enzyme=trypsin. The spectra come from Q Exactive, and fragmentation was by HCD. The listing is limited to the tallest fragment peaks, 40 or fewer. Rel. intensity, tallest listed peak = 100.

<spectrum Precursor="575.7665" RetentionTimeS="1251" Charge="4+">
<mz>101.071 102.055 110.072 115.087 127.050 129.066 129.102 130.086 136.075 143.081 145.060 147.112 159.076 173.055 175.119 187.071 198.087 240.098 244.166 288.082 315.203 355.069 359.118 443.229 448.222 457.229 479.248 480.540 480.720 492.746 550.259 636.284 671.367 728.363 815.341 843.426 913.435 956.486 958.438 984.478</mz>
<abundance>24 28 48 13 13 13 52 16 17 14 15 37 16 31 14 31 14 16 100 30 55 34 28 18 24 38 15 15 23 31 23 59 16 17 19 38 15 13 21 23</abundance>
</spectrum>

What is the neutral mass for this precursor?
Multiplying (m/z − 1.00728) by 4 gives a neutral mass of 2299.037 Da.

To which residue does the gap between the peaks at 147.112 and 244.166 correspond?
The gap comes to 97.054. The residue that fits is proline (P), residue mass 97.053.

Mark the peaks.
  101.07 imm. Q
  102.06 imm. E
  115.09 internal AA-CO
  129.07 internal GA
  129.10 y1-H2O
  130.09 y1-NH3
  143.08 internal AA
  145.06 internal N[+0.9840]G-CO
  147.11 y1
  159.08 internal GE-CO
  173.06 internal N[+0.9840]G
  187.07 internal GE
  244.17 y2
  288.08 internal N[+0.9840]GD
  315.20 y3
  359.12 internal AN[+0.9840]GD
  448.22 b9-H2O++
  457.23 b9++
  492.75 b10++
  550.26 b11++
  636.28 b13++
  671.37 y6
  728.36 b6
  815.34 b17++
  843.43 y8
  913.44 b9
  956.49 a10
  958.44 y9
  984.48 b10

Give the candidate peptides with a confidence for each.
RKEQGEGGAAN[+0.9840]GDADGDEQVAPK
P(correct): 98%

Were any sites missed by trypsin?
The enzyme failed to cut after R1 and K2, giving a count of 2.